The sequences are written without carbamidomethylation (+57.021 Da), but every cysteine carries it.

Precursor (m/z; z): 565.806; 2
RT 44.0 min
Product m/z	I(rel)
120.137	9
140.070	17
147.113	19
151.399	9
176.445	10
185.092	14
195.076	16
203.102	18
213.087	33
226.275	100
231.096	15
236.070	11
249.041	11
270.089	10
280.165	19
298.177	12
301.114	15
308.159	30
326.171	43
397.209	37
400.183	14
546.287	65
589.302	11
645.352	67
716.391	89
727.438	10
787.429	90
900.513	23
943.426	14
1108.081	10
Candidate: ETIAAVGENVK
Posterior probability: 0.99
Elemental formula: C48H83N13O18; Bonds covered: 6 of 10; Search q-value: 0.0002
Fragment annotation: y1 (147.113), y5 (546.287), y6 (645.352), y7 (716.391), y8 (787.429), y9 (900.513), b2 (231.096), b2-H2O (213.087), b3-H2O (326.171), b4-H2O (397.209), a2 (203.102), internal GEN (301.114), internal VGEN (400.183)

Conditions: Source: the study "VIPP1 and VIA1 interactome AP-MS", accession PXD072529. Organisms in this study: Synechocystis sp. PCC 6803 and Chlamydomonas reinhardtii. The study identifies interaction partners of the chloroplast protein VIA1 and the thylakoid remodelling factor VIPP1, using FLAG and anti-VIPP1 co-immunoprecipitation with mass spectrometry in Chlamydomonas reinhardtii under standard and high light, in wild type and via1 backgrounds, with bead-only or untagged controls. A FLAG IP of a tagged VIA1 ortholog in Synechocystis sp. PCC 6803 tests conservation. Conditions of this sample: extract: co-immunoprecipitation eluate, in-gel trypsin digest. Proteins were proteolysed with trypsin. Tandem mass spectra were obtained by HCD.